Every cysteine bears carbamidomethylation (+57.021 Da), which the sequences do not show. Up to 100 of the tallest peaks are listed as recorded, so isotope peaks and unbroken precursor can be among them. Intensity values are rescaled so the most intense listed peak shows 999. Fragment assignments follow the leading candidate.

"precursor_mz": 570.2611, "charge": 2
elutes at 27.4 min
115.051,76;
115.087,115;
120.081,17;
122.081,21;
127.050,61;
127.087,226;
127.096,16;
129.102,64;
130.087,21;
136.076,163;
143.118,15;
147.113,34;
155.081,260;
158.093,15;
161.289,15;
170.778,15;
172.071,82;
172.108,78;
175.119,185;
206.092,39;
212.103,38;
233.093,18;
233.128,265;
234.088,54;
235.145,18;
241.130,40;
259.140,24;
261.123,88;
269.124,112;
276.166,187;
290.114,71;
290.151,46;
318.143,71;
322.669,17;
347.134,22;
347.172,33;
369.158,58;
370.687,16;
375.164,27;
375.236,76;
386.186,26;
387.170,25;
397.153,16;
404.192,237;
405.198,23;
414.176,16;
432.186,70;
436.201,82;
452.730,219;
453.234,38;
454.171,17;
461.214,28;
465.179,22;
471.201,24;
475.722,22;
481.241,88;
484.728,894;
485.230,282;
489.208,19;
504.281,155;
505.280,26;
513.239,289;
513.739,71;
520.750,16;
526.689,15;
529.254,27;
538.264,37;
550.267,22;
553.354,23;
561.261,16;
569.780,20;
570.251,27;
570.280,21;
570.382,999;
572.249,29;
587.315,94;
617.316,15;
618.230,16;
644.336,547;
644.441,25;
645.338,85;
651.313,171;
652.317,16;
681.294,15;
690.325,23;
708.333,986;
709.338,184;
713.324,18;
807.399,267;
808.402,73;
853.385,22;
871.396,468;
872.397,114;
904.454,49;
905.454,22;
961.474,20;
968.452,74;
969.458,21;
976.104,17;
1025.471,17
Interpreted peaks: 115.051 -> b2; 127.087 -> GP-CO internal; 136.076 -> imm. Y; 155.081 -> GP internal; 158.093 -> y1-NH3; 172.071 -> b3; 175.119 -> y1; 212.103 -> GGP internal; 233.128 -> PY-CO internal; 241.130 -> a4; 259.140 -> y2-NH3; 261.123 -> PY internal; 269.124 -> b4; 276.166 -> y2; 318.143 -> GPY internal; 375.164 -> GGPY internal; 375.236 -> y3; 404.192 -> a5; 405.198 -> a5 isotope; 414.176 -> b5-H2O; 432.186 -> b5; 436.201 -> y7++; 452.730 -> y8-CH4SO++; 453.234 -> y8-CH4SO++ isotope; 461.214 -> a6; 465.179 -> PYGM[+15.9949] internal; 471.201 -> b6-H2O; 475.722 -> y8-H2O++; 481.241 -> y9-CH4SO++; 484.728 -> y8++; 485.230 -> y8++ isotope; 489.208 -> b6; 504.281 -> y4; 505.280 -> y4 isotope; 513.239 -> y9++; 513.739 -> y9++ isotope; 538.264 -> parent-CH4SO++; 561.261 -> parent-H2O++; 572.249 -> b7-CH4SO; 587.315 -> y5-CH4SO; 618.230 -> b7-H2O; 644.336 -> y6-CH4SO; 645.338 -> y6-CH4SO isotope; 651.313 -> y5; 652.317 -> y5 isotope; 690.325 -> y6-H2O; 708.333 -> y6; 709.338 -> y6 isotope; 807.399 -> y7-CH4SO; 808.402 -> y7-CH4SO isotope; 853.385 -> y7-H2O; 871.396 -> y7; 872.397 -> y7 isotope; 904.454 -> y8-CH4SO; 905.454 -> y8-CH4SO isotope; 961.474 -> y9-CH4SO; 968.452 -> y8; 969.458 -> y8 isotope; 1025.471 -> y9
Interpretation: GGGPYGM[+15.9949]EVTR
Conf.: confident
Formula: C47H74N14O17S | Calculated monoisotopic mass: 1138.5077 Da | Precursor mass error: -0.1 ppm | Explained intensity: 78% | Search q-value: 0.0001 | From protein: Uncharacterized protein (AXG93_517s1360, A0A176VJY3)

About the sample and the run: Material from Marchantia polymorpha was analysed. The sample: run type: fraction series; material: thallus with rhizoids; pooled conditions: Tak-1, Tak-2, Mpfer-1, Mpmri-1; extract: strong cation exchange fractionation; fraction: SCX fraction 6. Digestion protease: trypsin. Acquisition: HCD on Q Exactive Plus.